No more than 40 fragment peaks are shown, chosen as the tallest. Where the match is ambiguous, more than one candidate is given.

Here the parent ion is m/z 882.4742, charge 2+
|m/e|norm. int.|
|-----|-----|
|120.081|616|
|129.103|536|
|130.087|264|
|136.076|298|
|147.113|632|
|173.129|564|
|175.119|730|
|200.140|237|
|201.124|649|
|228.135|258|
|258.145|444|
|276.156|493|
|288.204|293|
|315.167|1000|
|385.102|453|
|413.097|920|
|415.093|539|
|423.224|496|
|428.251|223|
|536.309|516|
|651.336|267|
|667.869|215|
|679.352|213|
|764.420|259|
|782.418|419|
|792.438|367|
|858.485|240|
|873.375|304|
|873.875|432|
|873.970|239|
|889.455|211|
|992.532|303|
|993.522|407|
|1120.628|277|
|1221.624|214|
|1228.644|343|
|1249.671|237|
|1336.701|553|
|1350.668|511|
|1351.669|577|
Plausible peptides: {"SLNLSEKEVLDLFEK": 0.99}
PTMs: none | Share of listed intensity explained: 59% | Cleavages seen: 12 of 14 | Taxon: Homo sapiens | Stretches of unproven order: S1-L2, E8-V9
Explained peaks: 120.081 = immonium F | 129.103 = y1-H2O | 130.087 = y1-NH3 | 147.113 = y1 | 173.129 = a2 | 200.140 = int(LN-CO) | 201.124 = b2 | 228.135 = int(LN) | 258.145 = y2-H2O | 276.156 = y2 | 315.167 = b3 | 423.224 = y3 | 428.251 = b4 | 536.309 = y4 | 651.336 = y5 | 764.420 = y6 | 782.418 = y13++ | 873.970 = precursor-NH3++ | 992.532 = y8 | 1120.628 = y9 | 1228.644 = b11 | 1249.671 = y10 | 1336.701 = y11

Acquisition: This one is from Homo sapiens. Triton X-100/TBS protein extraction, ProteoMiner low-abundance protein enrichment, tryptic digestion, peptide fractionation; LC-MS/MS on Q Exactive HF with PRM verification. Sample details: material: bladder tissue; method: LC-MS/MS, Q Exactive HF. Enzymatic digestion was performed using trypsin. Fragmentation: HCD.